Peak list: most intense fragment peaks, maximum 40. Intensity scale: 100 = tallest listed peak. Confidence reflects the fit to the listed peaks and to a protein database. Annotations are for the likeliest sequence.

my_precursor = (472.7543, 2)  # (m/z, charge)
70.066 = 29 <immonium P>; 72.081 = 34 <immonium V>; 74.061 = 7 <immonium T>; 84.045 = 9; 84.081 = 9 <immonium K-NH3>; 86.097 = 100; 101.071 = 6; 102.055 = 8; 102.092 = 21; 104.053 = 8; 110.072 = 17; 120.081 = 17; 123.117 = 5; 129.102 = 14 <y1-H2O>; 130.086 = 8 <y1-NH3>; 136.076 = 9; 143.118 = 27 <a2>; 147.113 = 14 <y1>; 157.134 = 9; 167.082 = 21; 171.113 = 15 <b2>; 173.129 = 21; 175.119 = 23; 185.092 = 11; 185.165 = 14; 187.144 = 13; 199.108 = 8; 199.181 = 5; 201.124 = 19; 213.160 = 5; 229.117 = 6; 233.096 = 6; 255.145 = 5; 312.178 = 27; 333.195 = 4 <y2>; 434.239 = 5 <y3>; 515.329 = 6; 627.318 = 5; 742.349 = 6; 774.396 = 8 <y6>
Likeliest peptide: AVGPWTWK
Match probability: 0.95
Modifications: none | Monoisotopic mass: 943.4916 Da | Share of listed intensity explained: 30% | Bonds covered: 4 of 7 | Observed mass: 943.494 Da

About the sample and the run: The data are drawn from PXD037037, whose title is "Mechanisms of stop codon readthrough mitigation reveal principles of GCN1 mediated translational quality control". Organisms in this study: Caenorhabditis elegans and Homo sapiens. Enzymatic digestion was performed using trypsin. Instrument and fragmentation method: Q Exactive HF, HCD.